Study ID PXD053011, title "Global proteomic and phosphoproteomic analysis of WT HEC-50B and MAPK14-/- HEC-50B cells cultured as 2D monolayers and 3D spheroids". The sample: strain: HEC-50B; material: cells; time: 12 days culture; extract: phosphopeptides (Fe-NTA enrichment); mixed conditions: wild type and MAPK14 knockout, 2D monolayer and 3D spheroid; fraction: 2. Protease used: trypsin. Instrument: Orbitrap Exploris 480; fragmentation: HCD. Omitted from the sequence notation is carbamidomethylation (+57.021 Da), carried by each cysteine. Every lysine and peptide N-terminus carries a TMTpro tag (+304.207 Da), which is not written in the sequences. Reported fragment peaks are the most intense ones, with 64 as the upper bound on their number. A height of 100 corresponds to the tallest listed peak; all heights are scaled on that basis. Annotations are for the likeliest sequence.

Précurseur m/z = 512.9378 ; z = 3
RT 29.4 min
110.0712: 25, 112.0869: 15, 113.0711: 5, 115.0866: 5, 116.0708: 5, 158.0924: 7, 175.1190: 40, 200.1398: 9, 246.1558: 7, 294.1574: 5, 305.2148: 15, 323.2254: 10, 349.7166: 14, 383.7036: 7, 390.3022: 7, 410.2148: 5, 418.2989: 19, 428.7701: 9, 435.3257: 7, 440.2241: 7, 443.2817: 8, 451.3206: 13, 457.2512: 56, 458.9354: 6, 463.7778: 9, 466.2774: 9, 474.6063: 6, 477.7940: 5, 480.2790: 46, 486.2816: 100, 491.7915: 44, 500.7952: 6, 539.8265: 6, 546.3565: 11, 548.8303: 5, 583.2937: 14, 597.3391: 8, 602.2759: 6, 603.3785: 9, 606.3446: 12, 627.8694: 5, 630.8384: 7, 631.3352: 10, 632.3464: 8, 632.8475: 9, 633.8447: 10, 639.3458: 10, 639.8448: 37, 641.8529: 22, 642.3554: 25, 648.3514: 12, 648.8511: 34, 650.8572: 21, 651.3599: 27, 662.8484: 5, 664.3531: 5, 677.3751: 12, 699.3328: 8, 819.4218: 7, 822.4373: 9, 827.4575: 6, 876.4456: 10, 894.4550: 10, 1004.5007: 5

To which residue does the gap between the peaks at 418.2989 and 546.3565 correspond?
A residue mass of 128.0586, that of glutamine (Q), matches the observed gap of 128.0576.

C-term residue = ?
R = arginine.

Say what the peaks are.
imm. R-NH3 = 112.0869, y1-NH3 = 158.0924, y1 = 175.1190, y2 = 246.1558, intact tag = 305.2148, a1 = 390.3022, b1 = 418.2989, b5²⁺ = 428.7701, y4-NH3 = 440.2241, y4 = 457.2512, prec-H3PO4³⁺ = 480.2790, b7-H3PO4²⁺ = 491.7915, b2 = 546.3565, y6-H3PO4 = 583.2937, b9-H3PO4²⁺ = 597.3391, b3 = 603.3785

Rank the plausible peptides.
1. LQGPRGS[Phospho]PNAR (prob. 99%)

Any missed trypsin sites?
missed=1; after R5.

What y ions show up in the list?
y1, y2 and y4.

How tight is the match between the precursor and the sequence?
Since the calculated m/z is 512.9371, the error works out to +1.4 ppm.